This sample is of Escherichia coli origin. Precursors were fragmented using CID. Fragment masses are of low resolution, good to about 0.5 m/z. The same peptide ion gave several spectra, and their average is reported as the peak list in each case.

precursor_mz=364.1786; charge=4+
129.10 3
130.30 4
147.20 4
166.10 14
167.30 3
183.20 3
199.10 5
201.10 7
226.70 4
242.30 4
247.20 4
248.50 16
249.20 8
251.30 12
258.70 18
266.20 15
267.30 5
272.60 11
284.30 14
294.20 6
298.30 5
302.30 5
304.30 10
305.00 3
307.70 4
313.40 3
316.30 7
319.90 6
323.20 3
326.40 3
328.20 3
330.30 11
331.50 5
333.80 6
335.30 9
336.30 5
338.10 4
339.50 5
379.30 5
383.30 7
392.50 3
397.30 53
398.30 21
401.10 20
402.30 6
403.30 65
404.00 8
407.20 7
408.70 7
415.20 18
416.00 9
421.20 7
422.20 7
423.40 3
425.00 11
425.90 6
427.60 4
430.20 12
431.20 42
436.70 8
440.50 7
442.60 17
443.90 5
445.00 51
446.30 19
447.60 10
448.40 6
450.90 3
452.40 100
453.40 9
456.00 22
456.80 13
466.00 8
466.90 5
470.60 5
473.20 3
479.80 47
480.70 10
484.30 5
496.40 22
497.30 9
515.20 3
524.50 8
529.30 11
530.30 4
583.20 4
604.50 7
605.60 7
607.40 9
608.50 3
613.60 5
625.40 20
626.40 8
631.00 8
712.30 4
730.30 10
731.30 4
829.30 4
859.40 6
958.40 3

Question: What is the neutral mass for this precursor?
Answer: Neutral mass = 4 × (m/z − 1.00728) = 1452.685 Da.

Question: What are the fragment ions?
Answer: {"y11+++": 452.40, "y10+++": 403.30, "y3+": 397.30, "b8++": 479.80, "y8++": 456.00, "y4+": 496.40, "y5+": 625.40, "b7++": 415.20, "y2-H2O+ or y7+++": 266.20, "y2+": 284.30, "b4++": 272.60, "b5++": 330.30, "b9++": 529.30, "b6+": 730.30, "y5-H2O+": 607.40, "y4+ isotope": 497.30, "y9++": 524.50, "y5+ isotope": 626.40, "b3+": 407.20, "b2+": 247.20, "y1+": 147.20, "b7+": 829.30, "b6+ isotope": 731.30, "b8+": 958.40, "y5-H2O+ isotope": 608.50}

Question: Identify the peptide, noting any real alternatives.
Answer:
1. VM[Oxidation]C[Carbamidomethyl]HDAVEVLHK [99%]

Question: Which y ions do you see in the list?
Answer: y1, y2, y3, y4, y5, y8, y9, y10 and y11.

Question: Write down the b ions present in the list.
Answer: b2, b3, b4, b5, b6, b7, b8 and b9.